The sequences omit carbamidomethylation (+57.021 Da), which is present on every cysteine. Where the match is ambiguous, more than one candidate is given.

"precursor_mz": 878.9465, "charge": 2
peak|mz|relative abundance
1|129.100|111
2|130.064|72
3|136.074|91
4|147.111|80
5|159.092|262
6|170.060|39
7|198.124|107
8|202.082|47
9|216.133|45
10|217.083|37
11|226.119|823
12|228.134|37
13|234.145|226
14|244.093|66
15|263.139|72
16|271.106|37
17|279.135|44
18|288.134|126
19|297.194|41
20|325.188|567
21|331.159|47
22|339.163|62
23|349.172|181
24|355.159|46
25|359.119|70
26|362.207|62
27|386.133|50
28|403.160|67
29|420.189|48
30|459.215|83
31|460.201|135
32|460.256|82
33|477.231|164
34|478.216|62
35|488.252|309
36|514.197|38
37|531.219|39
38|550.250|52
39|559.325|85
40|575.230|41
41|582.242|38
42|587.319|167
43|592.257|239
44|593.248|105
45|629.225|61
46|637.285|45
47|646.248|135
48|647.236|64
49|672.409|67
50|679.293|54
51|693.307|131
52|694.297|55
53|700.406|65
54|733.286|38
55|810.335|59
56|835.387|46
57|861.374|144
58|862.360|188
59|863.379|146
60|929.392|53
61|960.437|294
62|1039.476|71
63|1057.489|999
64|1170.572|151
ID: PQVYVLPPPEEEMTK
How sure: confident
Could also be: none close
Mods: none
Calculated mass: 1755.8753 Da
Matched intensity: 56%
Bond coverage: 9 of 14
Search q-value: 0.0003
Peptide ends: one end was not made by the enzyme
Marked peaks:
136.074: Imm-Y
147.111: y1
198.124: a2
226.119: b2
228.134: int QV
263.139: int VY
297.194: a3
325.188: b3
362.207: int VYV
460.256: a4
488.252: b4
550.250: int PPPEE
559.325: a5
582.242: int PPEEE
587.319: b5
637.285: y5
672.409: a6
679.293: int PPPEEE
700.406: b6
863.379: y7
960.437: y8
1039.476: y9-18
1057.489: y9
1170.572: y10

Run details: Digestion was done with trypsin. MS instrument: Q Exactive HF | fragmentation: HCD.